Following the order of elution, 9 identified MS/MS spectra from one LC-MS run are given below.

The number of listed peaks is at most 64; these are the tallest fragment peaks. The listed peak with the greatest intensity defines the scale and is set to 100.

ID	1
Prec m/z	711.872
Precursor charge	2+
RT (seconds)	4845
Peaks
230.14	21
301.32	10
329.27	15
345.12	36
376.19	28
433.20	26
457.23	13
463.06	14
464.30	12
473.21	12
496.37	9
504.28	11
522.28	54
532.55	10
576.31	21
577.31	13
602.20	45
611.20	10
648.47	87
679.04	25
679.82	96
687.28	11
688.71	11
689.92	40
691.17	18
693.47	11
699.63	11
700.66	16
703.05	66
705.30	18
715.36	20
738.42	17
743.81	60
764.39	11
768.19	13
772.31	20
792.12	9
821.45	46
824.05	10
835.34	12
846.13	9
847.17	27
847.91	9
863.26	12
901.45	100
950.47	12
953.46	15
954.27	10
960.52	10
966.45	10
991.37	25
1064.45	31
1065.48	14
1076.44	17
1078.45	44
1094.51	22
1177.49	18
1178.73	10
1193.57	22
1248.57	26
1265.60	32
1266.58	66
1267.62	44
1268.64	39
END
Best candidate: (tmt)-DQELGEYLAR (prob. 99%)
Modified residues: a TMT 6/10/11-plex tag on the N-terminus
Fragment ions: 901.45 b6+; 703.05 prec-H2O++; 522.28 y4+; 821.45 y7+; 602.20 b3+; 1078.45 y9+; 345.12 b1+; 1064.45 b7+; 1248.57 b9+; 715.36 b4+; 772.31 b5+; 1177.49 b8+; 1065.48 b7+ iso1; 473.21 b2+; 950.47 y8+; 687.28 a4+; 504.28 y4-H2O+

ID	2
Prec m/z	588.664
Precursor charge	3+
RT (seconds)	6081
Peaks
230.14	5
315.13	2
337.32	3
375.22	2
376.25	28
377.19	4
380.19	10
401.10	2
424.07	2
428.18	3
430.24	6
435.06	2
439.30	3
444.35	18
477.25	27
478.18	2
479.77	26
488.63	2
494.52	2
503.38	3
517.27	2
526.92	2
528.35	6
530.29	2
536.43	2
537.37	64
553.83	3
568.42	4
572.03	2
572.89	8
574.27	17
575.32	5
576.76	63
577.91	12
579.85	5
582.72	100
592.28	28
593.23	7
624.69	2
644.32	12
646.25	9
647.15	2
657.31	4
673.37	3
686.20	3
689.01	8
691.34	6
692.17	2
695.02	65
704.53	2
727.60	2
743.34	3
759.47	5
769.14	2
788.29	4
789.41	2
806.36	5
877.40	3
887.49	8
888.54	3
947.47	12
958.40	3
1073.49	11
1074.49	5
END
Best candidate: (tmt)-SISELQADVDTK(tmt) (prob. 99%)
Modified residues: a TMT 6/10/11-plex tag on the N-terminus and a TMT 6/10/11-plex tag on K12
Fragment ions: 582.72 prec-H2O+++; 695.02 b11++; 537.37 b8++; 592.28 y3+; 376.25 y1+; 477.25 y2+; 479.77 b7++; 444.35 b6++; 574.27 y3-H2O+; 644.32 b10++; 1073.49 b8+; 380.19 b5++; 646.25 b4+; 887.49 b6+; 593.23 y3+ iso1; 430.24 b2+; 528.35 b8-H2O++; 691.34 y4+; 806.36 y5+; 759.47 b5+; 1074.49 b8+ iso1; 788.29 y5-H2O+; 377.19 y1+ iso1; 877.40 y6+; 888.54 b6+ iso1; 958.40 b7+; 439.30 y6++; 503.38 y7++; 673.37 y4-H2O+; 478.18 y2+ iso1; 789.41 y5-H2O+ iso1; 647.15 b4+ iso1; 692.17 y4+ iso1; 517.27 b3+

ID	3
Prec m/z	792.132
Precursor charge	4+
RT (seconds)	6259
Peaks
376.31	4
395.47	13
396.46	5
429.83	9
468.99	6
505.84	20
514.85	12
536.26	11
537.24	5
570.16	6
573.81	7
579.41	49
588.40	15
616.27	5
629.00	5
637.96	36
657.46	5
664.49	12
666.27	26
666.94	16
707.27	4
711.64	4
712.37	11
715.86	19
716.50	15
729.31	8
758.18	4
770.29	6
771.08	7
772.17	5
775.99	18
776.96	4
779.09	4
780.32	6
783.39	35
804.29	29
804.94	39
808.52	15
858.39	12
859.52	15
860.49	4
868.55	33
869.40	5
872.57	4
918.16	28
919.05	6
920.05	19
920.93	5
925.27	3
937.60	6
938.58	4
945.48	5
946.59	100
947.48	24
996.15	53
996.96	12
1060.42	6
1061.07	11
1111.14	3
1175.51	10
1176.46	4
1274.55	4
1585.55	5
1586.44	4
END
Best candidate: (tmt)-QEELESTEVGVQGGAFEGTHM(ox)GPFVER (prob. 99%)
Modified residues: a TMT 6/10/11-plex tag on the N-terminus and oxidation on M21
Fragment ions: 946.59 y18++; 996.15 y19++; 579.41 y16+++; 637.96 b9++; 868.55 y16++; 804.29 y15++; 918.16 y17++; 715.86 b11++; 775.99 y14++; 588.40 a3+ or b8++; 859.52 y16-H2O++; 808.52 b13++; 858.39 b5+; 664.49 y19+++; 1175.51 b8+; 429.83 b5++; 729.31 b4+; 770.29 y22+++; 1060.42 y20++; 616.27 b3+; 945.48 b6+; 1176.46 b8+ iso1; 872.57 b15++; 1274.55 b9+; 1111.14 y21++

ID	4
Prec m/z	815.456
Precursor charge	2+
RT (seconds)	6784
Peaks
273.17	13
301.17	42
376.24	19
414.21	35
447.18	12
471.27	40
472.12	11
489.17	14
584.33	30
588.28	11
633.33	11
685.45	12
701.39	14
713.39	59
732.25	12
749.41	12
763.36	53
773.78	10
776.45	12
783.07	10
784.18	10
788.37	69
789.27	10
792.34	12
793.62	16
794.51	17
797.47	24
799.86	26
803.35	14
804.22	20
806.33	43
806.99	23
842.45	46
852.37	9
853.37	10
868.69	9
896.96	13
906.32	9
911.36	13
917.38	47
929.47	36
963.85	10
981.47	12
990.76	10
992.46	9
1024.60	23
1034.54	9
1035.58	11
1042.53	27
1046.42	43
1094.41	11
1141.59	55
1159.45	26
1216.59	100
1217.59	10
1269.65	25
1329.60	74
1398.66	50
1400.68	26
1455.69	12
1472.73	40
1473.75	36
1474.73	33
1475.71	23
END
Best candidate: (tmt)-ALGLEESLVQEGR (prob. 99%)
Modified residues: a TMT 6/10/11-plex tag on the N-terminus
Fragment ions: 1216.59 y11+; 1329.60 y12+; 788.37 y7+; 713.39 b5+; 1141.59 b9+; 1398.66 b11+; 917.38 y8+; 842.45 b6+; 806.33 prec-H2O++; 1046.42 y9+; 301.17 b1+; 471.27 b3+; 929.47 b7+; 414.21 b2+; 584.33 b4+; 1042.53 b8+; 1159.45 y10+; 1269.65 b10+; 1024.60 b8-H2O+; 489.17 y4+; 701.39 y6+; 273.17 a1+; 911.36 b7-H2O+; 1455.69 b12+; 685.45 a5+; 588.28 y5+; 789.27 y7+ iso1; 1217.59 y11+ iso1

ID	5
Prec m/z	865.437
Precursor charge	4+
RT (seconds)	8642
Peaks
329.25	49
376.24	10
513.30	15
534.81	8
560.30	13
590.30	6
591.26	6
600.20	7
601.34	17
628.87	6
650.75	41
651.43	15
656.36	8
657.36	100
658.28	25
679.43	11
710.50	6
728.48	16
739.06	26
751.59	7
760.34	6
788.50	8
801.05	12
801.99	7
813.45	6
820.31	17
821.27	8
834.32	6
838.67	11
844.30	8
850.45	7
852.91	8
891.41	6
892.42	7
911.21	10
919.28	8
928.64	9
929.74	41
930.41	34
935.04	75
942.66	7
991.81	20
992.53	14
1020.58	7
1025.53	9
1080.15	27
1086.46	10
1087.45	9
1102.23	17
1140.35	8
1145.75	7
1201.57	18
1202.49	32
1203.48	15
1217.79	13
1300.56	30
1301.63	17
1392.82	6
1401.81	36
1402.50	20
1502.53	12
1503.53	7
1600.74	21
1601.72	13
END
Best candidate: (tmt)-LIDLEDSADVGDQPGEVGYSGSPAEAPPSK(tmt) (prob. 99%)
Modified residues: a TMT 6/10/11-plex tag on the N-terminus and a TMT 6/10/11-plex tag on K30
Fragment ions: 657.36 y4+; 329.25 y4++; 650.75 b10++; 929.74 y17++; 1401.81 b26++; 1300.56 b10+; 1080.15 y20++; 739.06 y13++; 658.28 y4+ iso1; 1600.74 b13+; 991.81 b17++; 1201.57 b9+; 1102.23 b19++; 601.34 b9++; 728.48 y5+; 513.30 y8++; 1217.79 b22++; 1601.72 b13+ iso1; 560.30 y3+; 1502.53 y28++; 801.05 b13++; 679.43 b11++; 376.24 y1+; 1086.46 b8+; 1025.53 y8+; 928.64 y7+ or b6+; 788.50 y14++; 852.91 y15++; 1020.58 b18++; 1145.75 b20++; 942.66 b16++; 813.45 b5+; 1392.82 b26-H2O++; 628.87 y11++

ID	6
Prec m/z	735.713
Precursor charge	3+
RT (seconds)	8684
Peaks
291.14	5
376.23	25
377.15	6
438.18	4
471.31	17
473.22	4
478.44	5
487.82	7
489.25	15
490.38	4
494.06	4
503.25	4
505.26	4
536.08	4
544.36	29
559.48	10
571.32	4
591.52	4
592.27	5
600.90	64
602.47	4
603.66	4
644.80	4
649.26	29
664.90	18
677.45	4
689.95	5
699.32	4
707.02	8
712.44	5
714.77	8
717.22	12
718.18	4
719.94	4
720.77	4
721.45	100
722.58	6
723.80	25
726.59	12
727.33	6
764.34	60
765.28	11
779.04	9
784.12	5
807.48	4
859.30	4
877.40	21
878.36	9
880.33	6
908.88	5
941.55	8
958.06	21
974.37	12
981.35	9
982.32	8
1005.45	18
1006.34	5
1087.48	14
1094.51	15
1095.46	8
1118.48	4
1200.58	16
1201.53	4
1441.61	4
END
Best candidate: (tmt)-C(cam)VC(cam)DIPTPLQTADEK(tmt) (prob. 98%)
Modified residues: a TMT 6/10/11-plex tag on the N-terminus, carbamidomethylation on C1, carbamidomethylation on C3 and a TMT 6/10/11-plex tag on K15
Fragment ions: 721.45 y11++; 764.34 b4+; 649.26 b3+; 376.23 y1+; 877.40 b5+; 664.90 y10++; 471.31 b2-H2O+; 489.25 b2+; 974.37 b6+; 765.28 b4+ iso1; 779.04 y12++; 878.36 b5+ iso1; 377.15 y1+ iso1; 712.44 y11-H2O++; 505.26 y2+; 490.38 b2+ iso1

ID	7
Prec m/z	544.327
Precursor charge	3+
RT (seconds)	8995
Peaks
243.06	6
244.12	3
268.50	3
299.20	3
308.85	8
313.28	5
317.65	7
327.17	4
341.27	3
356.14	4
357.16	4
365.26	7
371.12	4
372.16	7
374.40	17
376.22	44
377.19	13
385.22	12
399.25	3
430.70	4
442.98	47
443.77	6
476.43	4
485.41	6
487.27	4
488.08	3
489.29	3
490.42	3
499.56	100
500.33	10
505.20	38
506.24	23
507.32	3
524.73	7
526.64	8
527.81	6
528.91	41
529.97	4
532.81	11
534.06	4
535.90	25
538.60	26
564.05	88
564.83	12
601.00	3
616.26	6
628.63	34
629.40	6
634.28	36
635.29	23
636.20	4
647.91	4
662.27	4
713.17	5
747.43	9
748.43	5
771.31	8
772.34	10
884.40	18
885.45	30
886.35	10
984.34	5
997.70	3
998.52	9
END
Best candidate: (tmt)-EELGLILEEK(tmt) (prob. 99%)
Modified residues: a TMT 6/10/11-plex tag on the N-terminus and a TMT 6/10/11-plex tag on K10
Fragment ions: 499.56 b7++; 564.05 b8++; 442.98 b6++; 376.22 y1+; 505.20 y2+; 634.28 y3+; 628.63 b9++; 538.60 prec-H2O+++; 884.40 b6+; 374.40 y4++; 377.19 y1+ iso1; 747.43 y4+; 771.31 b5+; 317.65 y3++; 616.26 y3-H2O+; 748.43 y4+ iso1; 430.70 y5++

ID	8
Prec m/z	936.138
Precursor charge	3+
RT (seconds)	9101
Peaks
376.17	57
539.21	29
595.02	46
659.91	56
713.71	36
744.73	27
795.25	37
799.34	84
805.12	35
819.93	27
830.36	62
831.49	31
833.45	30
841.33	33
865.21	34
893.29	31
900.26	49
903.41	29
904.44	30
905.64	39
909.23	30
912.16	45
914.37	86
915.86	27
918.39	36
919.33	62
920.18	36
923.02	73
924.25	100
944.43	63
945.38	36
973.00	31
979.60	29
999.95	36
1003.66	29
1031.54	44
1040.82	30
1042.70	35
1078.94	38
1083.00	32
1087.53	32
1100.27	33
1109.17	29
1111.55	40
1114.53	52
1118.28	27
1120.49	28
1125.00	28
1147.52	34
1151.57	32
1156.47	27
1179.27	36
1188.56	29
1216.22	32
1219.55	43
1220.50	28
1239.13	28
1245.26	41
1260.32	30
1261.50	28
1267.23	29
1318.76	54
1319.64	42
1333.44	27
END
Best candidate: (tmt)-ANNIAYEDVVGGEDWNPVEEK(tmt) (prob. 90%)
Modified residues: a TMT 6/10/11-plex tag on the N-terminus and a TMT 6/10/11-plex tag on K21
Fragment ions: 923.02 b15-H2O++; 944.43 y6+; 830.36 y5+; 376.17 y1+; 659.91 b10++; 1219.55 b9+; 945.38 y6+ iso1; 1151.57 b19++; 1216.22 b20++; 1083.00 y17++; 831.49 y5+ iso1; 1120.49 b8+; 1220.50 b9+ iso1; 744.73 y11++

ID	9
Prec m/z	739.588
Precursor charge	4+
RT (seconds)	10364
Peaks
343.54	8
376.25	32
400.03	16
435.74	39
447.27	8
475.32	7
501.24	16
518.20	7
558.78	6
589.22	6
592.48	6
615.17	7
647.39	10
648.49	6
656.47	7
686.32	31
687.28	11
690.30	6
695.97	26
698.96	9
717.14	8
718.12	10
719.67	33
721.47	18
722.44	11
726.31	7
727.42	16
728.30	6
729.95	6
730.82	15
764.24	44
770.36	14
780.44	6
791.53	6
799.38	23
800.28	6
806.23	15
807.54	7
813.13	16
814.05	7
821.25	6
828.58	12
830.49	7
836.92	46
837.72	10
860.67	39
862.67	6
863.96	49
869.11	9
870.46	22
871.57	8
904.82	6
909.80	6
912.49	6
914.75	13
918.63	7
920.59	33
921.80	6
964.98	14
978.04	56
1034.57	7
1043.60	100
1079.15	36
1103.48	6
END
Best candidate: (tmt)-GDVAGGLAMDIDNC(cam)SVMAVDC(cam)EDRR (prob. 90%)
Modified residues: a TMT 6/10/11-plex tag on the N-terminus, carbamidomethylation on C14 and carbamidomethylation on C21
Fragment ions: 1043.60 y17++; 978.04 y16++; 863.96 y14++; 1079.15 y18++; 719.67 y18+++; 920.59 y15++; 686.32 b6+; 695.97 y17+++; 799.38 b7+; 870.46 b8+; 501.24 b3+; 806.23 y13++; 687.28 b6+ iso1; 871.57 b8+ iso1; 475.32 y7++; 729.95 b13++; 800.28 b7+ iso1

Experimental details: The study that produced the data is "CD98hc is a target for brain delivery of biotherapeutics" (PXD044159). organism=Homo sapiens. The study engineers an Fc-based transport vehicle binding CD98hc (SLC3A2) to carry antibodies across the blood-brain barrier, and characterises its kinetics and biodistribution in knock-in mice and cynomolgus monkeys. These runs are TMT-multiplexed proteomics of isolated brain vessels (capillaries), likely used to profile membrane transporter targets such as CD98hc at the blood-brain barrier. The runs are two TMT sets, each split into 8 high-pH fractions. Proteolytic enzyme: trypsin. Recorded with CID fragmentation (instrument: Orbitrap Fusion). Fragments were measured at unit resolution, so match them within 0.5 m/z.